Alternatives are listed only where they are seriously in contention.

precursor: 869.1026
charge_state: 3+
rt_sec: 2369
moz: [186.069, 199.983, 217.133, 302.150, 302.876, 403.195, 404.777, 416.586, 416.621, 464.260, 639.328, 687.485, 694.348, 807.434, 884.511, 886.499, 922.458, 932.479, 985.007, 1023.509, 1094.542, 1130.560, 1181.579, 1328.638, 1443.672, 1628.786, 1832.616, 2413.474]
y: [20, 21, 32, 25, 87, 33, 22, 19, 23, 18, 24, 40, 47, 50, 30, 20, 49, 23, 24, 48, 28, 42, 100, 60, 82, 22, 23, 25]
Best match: TPFGAYGGLLK[Carbamidomethyl]DFSATDLTEFAAR
Probability: 90%
PTMs: carbamidomethylation on K11
Calculated monoisotopic mass: 2604.2860 Da
Explained intensity: 63%
Bond coverage: 13 of 23
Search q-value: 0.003
Protein: 3-ketoacyl-CoA thiolase, mitochondrial (Acaa2, Q8BWT1)
Organism: Mus musculus
Order not shown by the fragments: T1-F3, A5-Y6, G7-L10, T19-E20, F21-R24
Annotation: 302.150 (int(PFG)), 403.195 (b4), 464.260 (y4), 639.328 (b12 2+), 694.348 (y6), 807.434 (y7), 922.458 (y8), 985.007 (y18 2+), 1023.509 (y9), 1094.542 (y10), 1130.560 (y21 2+), 1181.579 (y11), 1328.638 (y12), 1443.672 (y13), 1628.786 (y14)

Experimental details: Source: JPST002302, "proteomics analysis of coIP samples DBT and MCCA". Material from Mus musculus was analysed. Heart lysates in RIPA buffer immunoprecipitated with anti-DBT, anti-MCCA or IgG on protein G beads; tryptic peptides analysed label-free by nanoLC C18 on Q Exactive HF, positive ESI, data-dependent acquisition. Experimental condition: genotype: wild type; treatment: anti-MCCA antibody pull-down. Protein digestion was performed with trypsin. These are HCD spectra.